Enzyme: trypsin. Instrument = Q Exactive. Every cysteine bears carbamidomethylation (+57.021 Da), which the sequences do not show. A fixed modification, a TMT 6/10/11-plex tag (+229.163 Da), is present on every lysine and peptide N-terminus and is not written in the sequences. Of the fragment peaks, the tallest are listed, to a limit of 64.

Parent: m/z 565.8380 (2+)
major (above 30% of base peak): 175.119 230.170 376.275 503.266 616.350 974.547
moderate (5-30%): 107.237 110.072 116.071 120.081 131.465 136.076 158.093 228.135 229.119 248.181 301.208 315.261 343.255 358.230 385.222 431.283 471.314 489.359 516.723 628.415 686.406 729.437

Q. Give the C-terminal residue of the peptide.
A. Arginine [R].

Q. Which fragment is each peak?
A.
175.12	y1
628.42	y5
301.21	b1
503.27	b3
616.35	b4
729.44	b5
158.09	y1-NH3
385.22	y3-NH3
228.14	int. LN
229.12	int. DL
230.17	cleaved tag

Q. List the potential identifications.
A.
#1 ASDLLNLR, probability 0.98

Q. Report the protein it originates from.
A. transketolase (tktb, Q6PHI8), residues 93 to 100.

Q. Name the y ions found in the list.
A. y1 and y5.